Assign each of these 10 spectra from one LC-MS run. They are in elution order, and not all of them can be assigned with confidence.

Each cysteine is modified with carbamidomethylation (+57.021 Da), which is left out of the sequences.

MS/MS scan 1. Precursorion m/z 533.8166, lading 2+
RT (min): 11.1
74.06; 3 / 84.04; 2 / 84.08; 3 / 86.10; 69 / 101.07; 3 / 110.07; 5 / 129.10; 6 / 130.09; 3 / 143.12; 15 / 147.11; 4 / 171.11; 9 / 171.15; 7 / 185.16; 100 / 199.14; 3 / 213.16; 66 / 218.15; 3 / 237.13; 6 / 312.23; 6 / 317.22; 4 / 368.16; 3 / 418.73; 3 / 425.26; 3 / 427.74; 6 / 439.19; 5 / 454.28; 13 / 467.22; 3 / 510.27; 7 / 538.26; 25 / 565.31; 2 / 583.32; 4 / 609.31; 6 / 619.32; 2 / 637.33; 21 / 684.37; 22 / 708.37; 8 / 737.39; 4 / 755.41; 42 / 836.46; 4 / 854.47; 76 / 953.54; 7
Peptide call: IVVATEHVAK
Conf.: very high, 99%
Mods: none | Calculated mass: 1065.6182 Da | Cleavages seen: 9 of 9
What each peak is: 74.06 imm T; 84.04 imm E-H2O; 84.08 imm K-NH3; 86.10 imm L/I; 110.07 imm H; 129.10 y1-H2O; 130.09 y1-NH3; 143.12 int(VA-CO); 147.11 y1; 171.11 int(VA); 171.15 int(VV-CO); 185.16 a2; 199.14 int(VV); 213.16 b2; 218.15 y2; 237.13 int(HV); 312.23 b3; 317.22 y3; 368.16 int(TEH); 418.73 y8-H2O++; 427.74 y8++; 439.19 int(ATEH); 454.28 y4; 467.22 int(TEHV); 565.31 y5-H2O; 583.32 y5; 684.37 y6; 737.39 y7-H2O; 755.41 y7; 836.46 y8-H2O; 854.47 y8; 953.54 y9

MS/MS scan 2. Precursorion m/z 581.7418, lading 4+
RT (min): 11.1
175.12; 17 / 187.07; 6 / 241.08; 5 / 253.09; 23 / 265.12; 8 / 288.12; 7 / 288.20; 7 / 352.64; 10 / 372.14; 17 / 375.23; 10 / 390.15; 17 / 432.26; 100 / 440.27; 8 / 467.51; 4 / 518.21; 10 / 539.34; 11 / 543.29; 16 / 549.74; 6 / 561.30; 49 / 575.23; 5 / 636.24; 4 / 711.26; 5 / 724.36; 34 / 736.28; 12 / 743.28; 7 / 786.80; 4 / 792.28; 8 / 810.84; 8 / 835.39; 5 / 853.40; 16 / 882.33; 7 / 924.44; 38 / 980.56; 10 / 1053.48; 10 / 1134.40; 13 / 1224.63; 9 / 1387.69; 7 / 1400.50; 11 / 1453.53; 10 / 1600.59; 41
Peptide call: DHHQGEGEEDHEAEYEGSLR
Conf.: very high, 98%
Mods: none | Calculated mass: 2322.9374 Da | Cleavages seen: 15 of 19
What each peak is: 175.12 y1; 187.07 int(GE); 253.09 b2; 288.12 b5++; 288.20 y2; 352.64 b6++; 372.14 b3-H2O; 375.23 y3; 390.15 b3; 432.26 y4; 467.51 b12+++; 518.21 b4; 543.29 y5-H2O; 561.30 y5; 575.23 b5; 636.24 b11++; 724.36 y6; 736.28 b13++; 743.28 b7-H2O; 792.28 b14-NH3++; 810.84 y14++; 835.39 y7-H2O; 853.40 y7; 882.33 b15++; 924.44 y8; 1053.48 y9; 1134.40 b10; 1400.50 b12; 1453.53 b13-H2O; 1600.59 b14

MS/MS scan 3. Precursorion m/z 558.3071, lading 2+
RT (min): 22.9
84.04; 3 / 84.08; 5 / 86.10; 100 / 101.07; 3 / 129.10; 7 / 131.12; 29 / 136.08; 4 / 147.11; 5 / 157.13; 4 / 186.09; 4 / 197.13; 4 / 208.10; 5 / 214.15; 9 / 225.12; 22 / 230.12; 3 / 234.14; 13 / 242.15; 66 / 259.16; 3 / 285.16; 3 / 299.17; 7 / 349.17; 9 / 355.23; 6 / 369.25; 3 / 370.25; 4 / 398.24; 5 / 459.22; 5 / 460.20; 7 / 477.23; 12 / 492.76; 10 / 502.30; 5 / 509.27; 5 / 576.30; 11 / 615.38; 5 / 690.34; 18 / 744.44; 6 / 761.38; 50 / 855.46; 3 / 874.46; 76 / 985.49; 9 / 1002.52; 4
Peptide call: IQIANVQDSK
Conf.: very high, 99%
Mods: none | Calculated mass: 1114.5982 Da | Cleavages seen: 9 of 9
What each peak is: 84.04 imm Q-NH3; 84.08 imm K-NH3; 86.10 imm L/I; 101.07 imm Q; 129.10 y1-H2O; 147.11 y1; 186.09 int(AN); 214.15 a2; 225.12 b2-NH3; 234.14 y2; 242.15 b2; 285.16 int(ANV); 299.17 int(IAN); 349.17 y3; 355.23 b3; 398.24 int(IANV); 459.22 y4-H2O; 460.20 y4-NH3; 477.23 y4; 492.76 y9-H2O++; 576.30 y5; 690.34 y6; 761.38 y7; 874.46 y8; 985.49 y9-NH3; 1002.52 y9

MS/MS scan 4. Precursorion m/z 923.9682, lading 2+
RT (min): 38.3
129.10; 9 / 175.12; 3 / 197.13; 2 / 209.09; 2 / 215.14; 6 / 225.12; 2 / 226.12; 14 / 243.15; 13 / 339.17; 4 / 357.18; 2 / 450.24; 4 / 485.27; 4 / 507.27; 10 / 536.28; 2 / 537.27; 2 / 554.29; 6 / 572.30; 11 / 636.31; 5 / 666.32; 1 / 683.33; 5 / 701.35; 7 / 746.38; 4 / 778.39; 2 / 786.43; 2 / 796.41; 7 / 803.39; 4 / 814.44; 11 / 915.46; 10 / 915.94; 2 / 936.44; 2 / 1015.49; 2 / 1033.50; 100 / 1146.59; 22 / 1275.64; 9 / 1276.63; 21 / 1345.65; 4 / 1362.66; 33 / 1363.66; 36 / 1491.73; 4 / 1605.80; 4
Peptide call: EINKSELPSNVEGGAFR
Conf.: very high, 99%
Mods: none | Calculated mass: 1845.9221 Da | Cleavages seen: 8 of 16
What each peak is: 175.12 y1; 215.14 a2; 225.12 b2-H2O; 243.15 int(NK); 339.17 b3-H2O; 357.18 b3; 485.27 b4; 507.27 y5; 554.29 b5-H2O; 572.30 b5; 636.31 y6; 683.33 b6-H2O; 701.35 b6; 796.41 b7-H2O; 814.44 b7; 915.46 precursor-NH3++; 1015.49 y10-H2O; 1033.50 y10; 1146.59 y11; 1362.66 y13; 1363.66 y13 iso1

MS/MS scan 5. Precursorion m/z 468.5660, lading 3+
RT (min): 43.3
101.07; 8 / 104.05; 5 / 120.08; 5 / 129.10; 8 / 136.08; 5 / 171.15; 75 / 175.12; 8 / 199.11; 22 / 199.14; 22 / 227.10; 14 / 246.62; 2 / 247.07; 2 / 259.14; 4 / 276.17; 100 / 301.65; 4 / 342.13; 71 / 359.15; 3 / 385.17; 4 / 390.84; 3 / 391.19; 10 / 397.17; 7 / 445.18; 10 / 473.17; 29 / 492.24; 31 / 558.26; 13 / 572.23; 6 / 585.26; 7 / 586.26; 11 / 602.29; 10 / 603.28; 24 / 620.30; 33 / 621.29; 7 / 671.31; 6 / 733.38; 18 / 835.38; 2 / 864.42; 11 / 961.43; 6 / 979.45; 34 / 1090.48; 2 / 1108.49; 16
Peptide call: VVPEDMLQTDTR
Conf.: very high, 99%
Mods: none | Calculated mass: 1402.6762 Da | Cleavages seen: 10 of 11
What each peak is: 101.07 imm Q; 104.05 imm M; 171.15 a2; 175.12 y1; 199.11 int(PE-CO); 199.14 b2; 227.10 int(PE); 246.62 y4++; 247.07 int(DM); 259.14 y2-NH3; 276.17 y2; 301.65 y5-H2O++; 342.13 int(PED); 391.19 y3; 473.17 int(PEDM); 492.24 y4; 602.29 y5-H2O; 603.28 y10++; 620.30 y5; 671.31 b6; 733.38 y6; 864.42 y7; 979.45 y8; 1090.48 y9-H2O; 1108.49 y9

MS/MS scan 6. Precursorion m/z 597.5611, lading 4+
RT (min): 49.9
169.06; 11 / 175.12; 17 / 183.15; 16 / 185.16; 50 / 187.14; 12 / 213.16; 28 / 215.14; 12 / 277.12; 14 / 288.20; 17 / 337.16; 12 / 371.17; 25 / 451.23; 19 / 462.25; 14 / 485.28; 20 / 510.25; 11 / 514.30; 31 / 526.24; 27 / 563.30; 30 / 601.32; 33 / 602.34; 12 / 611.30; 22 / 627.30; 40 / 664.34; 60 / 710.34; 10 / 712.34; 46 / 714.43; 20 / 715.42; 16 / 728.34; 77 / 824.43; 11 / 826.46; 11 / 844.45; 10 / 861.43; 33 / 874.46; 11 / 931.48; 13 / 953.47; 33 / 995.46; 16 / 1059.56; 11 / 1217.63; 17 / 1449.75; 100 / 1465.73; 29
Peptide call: LVNKLEEMGVHAQPLTTGM(+15.99)FR
Conf.: high, 85%
Close rivals: LVNKLEEM(+15.99)GVHAQPLTTGMFR [very low, 5%]
The doubt is over which residue is modified.
Mods: oxidation on M19 | Calculated mass: 2386.2137 Da | Cleavages seen: 7 of 20
What each peak is under the best match: 175.12 y1; 185.16 a2; 213.16 b2; 337.16 int(HAQ); 462.25 y4-CH4SO; 526.24 y4; 627.30 y5; 664.34 y6-CH4SO; 710.34 y6-H2O; 728.34 y6; 826.46 b7; 931.48 b17++; 1449.75 b13

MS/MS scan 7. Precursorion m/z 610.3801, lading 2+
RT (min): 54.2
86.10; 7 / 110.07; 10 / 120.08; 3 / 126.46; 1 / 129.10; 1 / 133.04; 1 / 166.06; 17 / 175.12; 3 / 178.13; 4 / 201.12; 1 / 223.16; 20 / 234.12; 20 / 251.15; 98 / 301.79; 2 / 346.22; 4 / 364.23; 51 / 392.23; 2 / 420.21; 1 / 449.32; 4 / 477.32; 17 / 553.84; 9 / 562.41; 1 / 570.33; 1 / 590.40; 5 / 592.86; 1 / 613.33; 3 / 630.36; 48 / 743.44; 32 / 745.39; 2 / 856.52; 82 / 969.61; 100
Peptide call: LHIILPLSASR
Conf.: very high, 99%
Mods: none | Calculated mass: 1218.7448 Da | Cleavages seen: 6 of 10
What each peak is: 86.10 imm L/I; 110.07 imm H; 175.12 y1; 201.12 int(LS); 223.16 a2; 251.15 b2; 346.22 b3-H2O; 364.23 b3; 449.32 a4; 477.32 b4; 553.84 y10++; 590.40 b5; 613.33 y6-NH3; 630.36 y6; 743.44 y7; 856.52 y8; 969.61 y9

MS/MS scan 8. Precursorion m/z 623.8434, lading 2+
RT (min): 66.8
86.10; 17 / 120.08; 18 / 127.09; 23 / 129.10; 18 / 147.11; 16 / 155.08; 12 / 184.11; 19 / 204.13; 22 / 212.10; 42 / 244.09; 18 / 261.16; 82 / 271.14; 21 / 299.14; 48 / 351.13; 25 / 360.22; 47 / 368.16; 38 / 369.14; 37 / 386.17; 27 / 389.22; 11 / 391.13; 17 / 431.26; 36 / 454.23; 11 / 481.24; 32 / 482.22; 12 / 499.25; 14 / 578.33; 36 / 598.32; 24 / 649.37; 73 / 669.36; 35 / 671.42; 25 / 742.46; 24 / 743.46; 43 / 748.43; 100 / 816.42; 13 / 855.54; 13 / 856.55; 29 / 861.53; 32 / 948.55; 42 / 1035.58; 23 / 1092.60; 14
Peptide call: SPGGSLSYLPLR
Conf.: low, 60%
Close rivals: SPGGLSSYLPLR [very low, 10%]
Two adjacent residues could be the other way round.
What each peak is under the best match: 86.10 imm L/I; 212.10 int(PGG); 271.14 a4; 299.14 b4; 368.16 b5-H2O; 386.17 b5; 431.26 y7++; 481.24 b6-H2O; 499.25 b6; 748.43 y6; 861.53 y7; 948.55 y8
Likely also present: DAGM(+15.99)IAGLNVLR, 2+, precursor 623.33. Ions: 244.09 b3; 391.13 b4; 671.42 y6; 855.54 y8

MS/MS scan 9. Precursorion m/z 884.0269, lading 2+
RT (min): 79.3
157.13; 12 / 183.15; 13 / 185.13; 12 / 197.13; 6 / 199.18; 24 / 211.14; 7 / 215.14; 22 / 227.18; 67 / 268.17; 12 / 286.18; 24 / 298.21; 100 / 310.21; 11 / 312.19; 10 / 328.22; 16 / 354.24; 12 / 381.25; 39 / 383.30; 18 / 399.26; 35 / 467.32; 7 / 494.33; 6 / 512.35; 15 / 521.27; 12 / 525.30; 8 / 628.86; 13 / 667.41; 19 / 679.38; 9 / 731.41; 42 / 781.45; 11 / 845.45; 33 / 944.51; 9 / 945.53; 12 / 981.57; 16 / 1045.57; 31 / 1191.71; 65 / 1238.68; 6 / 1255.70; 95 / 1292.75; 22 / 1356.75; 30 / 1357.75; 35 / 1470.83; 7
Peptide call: LLAITPITVNPIQM(+15.99)VK
Conf.: very high, 99%
Mods: oxidation on M14 | Calculated mass: 1766.0376 Da | Cleavages seen: 9 of 15
What each peak is: 157.13 int(LA-CO); 183.15 int(PI-CO); 185.13 int(LA); 197.13 int(IT-H2O); 199.18 a2; 211.14 int(PI); 215.14 int(IT); 227.18 b2; 268.17 int(AIT-H2O); 286.18 int(AIT); 298.21 b3; 312.19 int(ITP); 399.26 int(LAIT); 512.35 b5; 521.27 y4; 525.30 int(PITVN); 667.41 y6-CH4SO; 731.41 y6; 781.45 y7-CH4SO; 845.45 y7; 944.51 y8; 981.57 y9-CH4SO; 1045.57 y9; 1191.71 y11-CH4SO; 1238.68 y11-NH3; 1255.70 y11; 1292.75 y12-CH4SO; 1356.75 y12; 1357.75 y12 iso1

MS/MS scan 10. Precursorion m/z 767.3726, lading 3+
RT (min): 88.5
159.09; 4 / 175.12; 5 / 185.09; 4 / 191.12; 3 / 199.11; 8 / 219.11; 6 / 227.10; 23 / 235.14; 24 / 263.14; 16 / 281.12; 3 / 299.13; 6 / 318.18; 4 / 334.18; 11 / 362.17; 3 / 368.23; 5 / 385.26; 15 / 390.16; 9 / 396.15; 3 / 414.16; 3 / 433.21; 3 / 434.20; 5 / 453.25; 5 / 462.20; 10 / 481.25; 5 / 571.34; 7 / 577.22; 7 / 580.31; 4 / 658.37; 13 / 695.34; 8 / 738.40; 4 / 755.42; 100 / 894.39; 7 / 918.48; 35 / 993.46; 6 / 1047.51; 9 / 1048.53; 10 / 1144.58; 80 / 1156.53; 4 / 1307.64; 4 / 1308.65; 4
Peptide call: YVAFVDPSNYPEYPSWPLR
Conf.: very high, 99%
Mods: none | Calculated mass: 2299.0950 Da | Cleavages seen: 14 of 18
What each peak is: 159.09 imm W; 175.12 y1; 185.09 int(PS); 191.12 int(AF-CO); 199.11 int(PE-CO); 219.11 int(AF); 227.10 int(PE); 235.14 a2; 263.14 b2; 281.12 int(PSN-H2O); 299.13 int(PSN); 318.18 int(VAF); 334.18 b3; 362.17 int(FVD); 368.23 y3-NH3; 385.26 y3; 390.16 int(YPE); 414.16 int(DPSN); 433.21 int(AFVD); 453.25 a4; 462.20 int(PSNY); 481.25 b4; 571.34 y4; 580.31 b5; 658.37 y5; 695.34 b6; 738.40 y6-NH3; 755.42 y6; 918.48 y7; 993.46 b9; 1047.51 y8; 1144.58 y9; 1156.53 b10; 1307.64 y10; 1308.65 y10 iso1

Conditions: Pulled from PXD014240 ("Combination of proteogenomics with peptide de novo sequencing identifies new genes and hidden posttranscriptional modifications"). The sample under study is from Sordaria macrospora. Conditions of this sample: strain: R19027 (wild type); genotype: wild type; genome: PRJNA391581; material: mycelium; time: 7 days; medium: BMM liquid medium; method: trypsin digestion, pH 8. Protease: trypsin.